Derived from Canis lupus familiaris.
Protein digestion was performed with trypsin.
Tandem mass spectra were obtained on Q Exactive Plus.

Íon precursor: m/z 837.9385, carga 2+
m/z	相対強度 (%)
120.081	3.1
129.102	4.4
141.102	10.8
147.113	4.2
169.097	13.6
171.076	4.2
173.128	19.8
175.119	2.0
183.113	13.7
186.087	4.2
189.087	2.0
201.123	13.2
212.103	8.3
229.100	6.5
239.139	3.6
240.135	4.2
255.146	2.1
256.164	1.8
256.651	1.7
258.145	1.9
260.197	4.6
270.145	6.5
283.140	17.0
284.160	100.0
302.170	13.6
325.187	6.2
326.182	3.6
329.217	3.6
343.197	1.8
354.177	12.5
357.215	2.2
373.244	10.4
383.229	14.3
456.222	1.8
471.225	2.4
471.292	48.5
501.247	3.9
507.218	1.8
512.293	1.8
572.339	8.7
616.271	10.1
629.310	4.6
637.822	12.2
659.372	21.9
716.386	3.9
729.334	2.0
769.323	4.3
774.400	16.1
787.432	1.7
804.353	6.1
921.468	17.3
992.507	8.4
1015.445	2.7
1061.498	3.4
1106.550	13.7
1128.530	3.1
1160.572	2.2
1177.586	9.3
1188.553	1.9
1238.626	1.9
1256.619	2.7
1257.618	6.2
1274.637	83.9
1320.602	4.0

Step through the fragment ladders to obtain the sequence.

The precursor, m/z 837.9385 with charge state 2+, has neutral mass 1673.862 Da.

y ladder, read from the C-terminal end, beginning with water plus a proton (19.018):
y1 147.113: +128.095 = K
y2 260.197: +113.084 = L/I
y4 471.292: +211.095 = perhaps N + P (order unknown)
y5 572.339: +101.047 = T
y6 659.372: +87.033 = S
y7 774.400: +115.028 = D
y8 921.468: +147.068 = F
y9 992.507: +71.039 = A
y10 1106.550: +114.043 = N
y11 1177.586: +71.036 = A
y12 1274.637: +97.051 = P
What is left from the last y ion to MH+: 400.23 = an unresolved gap

b series (read from the N-terminus; start 1.007, a proton):
b2 201.123: +200.116 = perhaps L/I + S, or T + V (order unknown)
b3 302.170: +101.047 = T

b 302.170 plus y 1274.637 differs from the neutral mass plus two protons by 99.07 = V

Combined: {200.116}TVPANAFDST{211.095}LK. These steps give only the mass of each gap. L stands for leucine or isoleucine, which have the same mass.

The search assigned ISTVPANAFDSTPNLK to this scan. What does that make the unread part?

Gap 200.116 -> IS (200.116)
Gap 211.095 -> PN (211.096)
Total: 1673.862 Da calculated, 1673.862 Da from the precursor.

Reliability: almost certain
Interpreted peaks: y1+ +K = 147.113, y2+ +L = 260.197, y4+ +PN = 471.292, y5+ +T = 572.339, y6+ +S = 659.372, y7+ +D = 774.400, y8+ +F = 921.468, y9+ +A = 992.507, y10+ +N = 1106.550, y11+ +A = 1177.586, y12+ +P = 1274.637, y12++ = 637.822, b2+ +IS = 201.123, b3+ +T = 302.170, y1-H2O+ = 129.102, y3-NH3+ = 357.215, y12-H2O+ = 1256.619, y12-NH3+ = 1257.618, y12-NH3++ = 629.310, b2-H2O+ = 183.113, b3-H2O+ = 284.160, b4-H2O+ = 383.229, a2+ = 173.128, int. PA-CO = 141.102, int. PA = 169.097, int. ST-H2O = 171.076, int. AN = 186.087, int. ST = 189.087, int. PN = 212.103, int. PAN = 283.140, int. PNL = 325.187, int. PANA = 354.177, int. PANAF = 501.247, int. PANAFD = 616.271, F immonium = 120.081